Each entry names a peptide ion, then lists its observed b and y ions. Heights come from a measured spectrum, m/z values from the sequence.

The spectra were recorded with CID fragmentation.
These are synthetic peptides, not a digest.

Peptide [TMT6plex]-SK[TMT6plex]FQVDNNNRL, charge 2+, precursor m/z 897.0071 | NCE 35
402.246: 1 y3 | 516.289: 2 y4 | 582.345: 5 b6^2 | 630.332: 94 y5 | 639.366: 1 b7^2 |
674.460: 5 b2 | 696.388: 2 b8^2 | 738.910: 4 y10^2 | 745.359: 8 y6 | 753.409: 4 b9^2 |
821.529: 5 b3 | 831.460: 40 b10^2 | 844.427: 5 y7 | 949.587: 7 b4 | 972.486: 3 y8 |
1048.656: 6 b5 | 1119.554: 5 y9 | 1163.682: 100 b6 | 1277.725: 2 b7 | 1391.768: 2 b8 |
1476.812: 1 y10 | 1505.811: 1 b9

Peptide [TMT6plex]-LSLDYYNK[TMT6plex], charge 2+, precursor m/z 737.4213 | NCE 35
343.254: 19 b1 | 376.276: 36 y1 | 430.286: 11 b2 | 490.319: 14 y2 | 543.370: 25 b3 |
653.382: 25 y3 | 658.397: 100 b4 | 816.445: 81 y4 | 821.461: 17 b5 | 931.472: 19 y5 |
984.524: 6 b6 | 1044.556: 11 y6 | 1098.567: 19 b7 | 1131.588: 25 y7

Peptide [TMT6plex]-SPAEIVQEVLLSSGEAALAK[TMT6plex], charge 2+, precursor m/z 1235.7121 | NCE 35
376.276: 23 y1 | 414.255: 9 b2 | 447.313: 26 y2 | 560.397: 46 y3 | 588.345: 3 y10^2 |
614.335: 40 b4 | 631.434: 11 y4 | 644.887: 3 y11^2 | 694.422: 6 y12^2 | 702.471: 14 y5 |
727.419: 40 b5 | 822.972: 6 y14^2 | 826.487: 40 b6 | 831.514: 11 y6 | 888.535: 23 y7 |
954.546: 29 b7 | 975.567: 54 y8 | 1029.088: 29 y18^2 | 1062.599: 100 y9 | 1083.588: 46 b8 |
1175.683: 49 y10 | 1182.657: 77 b9 | 1288.767: 63 y11 | 1295.741: 66 b10 | 1387.836: 37 y12 |
1408.825: 54 b11 | 1495.857: 14 b12 | 1516.878: 37 y13 | 1582.889: 9 b13 | 1644.937: 29 y14 |
1744.005: 37 y15 | 1768.953: 23 b15 | 1857.089: 6 y16 | 1911.027: 23 b17 | 1986.132: 3 y17

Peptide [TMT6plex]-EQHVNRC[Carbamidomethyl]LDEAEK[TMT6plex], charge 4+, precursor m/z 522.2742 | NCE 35
288.681: 2 y3^2 | 312.669: 20 b3^2 | 359.213: 14 b1 | 362.203: 7 b4^2 | 376.276: 40 y1 |
385.196: 2 b7^3 | 419.224: 1 b5^2 | 422.891: 4 b8^3 | 461.233: 100 b9^3 | 487.271: 16 b2 |
488.256: 5 y10^3 | 497.275: 1 b6^2 | 504.247: 72 b10^3 | 505.318: 48 y2 | 527.926: 27 b11^3 |
533.942: 2 y11^3 | 570.940: 27 b12^3 | 576.355: 21 y3 | 577.290: 13 b7^2 | 624.330: 11 b3 |
625.324: 7 y8^2 | 633.832: 7 b8^2 | 682.346: 33 y9^2 | 691.346: 25 b9^2 | 705.398: 11 y4 |
723.399: 4 b4 | 731.880: 16 y10^2 | 755.867: 38 b10^2 | 791.386: 22 b11^2 | 820.425: 2 y5

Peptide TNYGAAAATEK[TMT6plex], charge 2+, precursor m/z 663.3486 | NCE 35
216.098: 5 b2 | 376.276: 63 y1 | 379.161: 5 b3 | 410.242: 1 y6^2 | 436.183: 4 b4 |
445.761: 2 y7^2 | 474.272: 3 y8^2 | 505.318: 63 y2 | 507.220: 24 b5 | 555.803: 10 y9^2 |
578.257: 21 b6 | 606.366: 100 y3 | 612.825: 2 y10^2 | 649.294: 22 b7 | 677.403: 93 y4 |
720.331: 17 b8 | 748.440: 60 y5 | 819.477: 34 y6 | 821.379: 29 b9 | 890.514: 6 y7 |
947.536: 12 y8 | 950.421: 13 b10 | 1110.599: 1 y9

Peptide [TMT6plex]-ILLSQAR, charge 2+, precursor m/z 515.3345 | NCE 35
175.119: 20 y1 | 231.127: 4 y4^2 | 246.156: 4 y2 | 343.254: 53 b1 | 344.211: 6 y6^2 |
374.215: 3 y3 | 456.338: 49 b2 | 461.247: 20 y4 | 569.422: 58 b3 | 574.331: 31 y5 |
656.454: 24 b4 | 687.415: 100 y6 | 784.513: 39 b5 | 855.550: 37 b6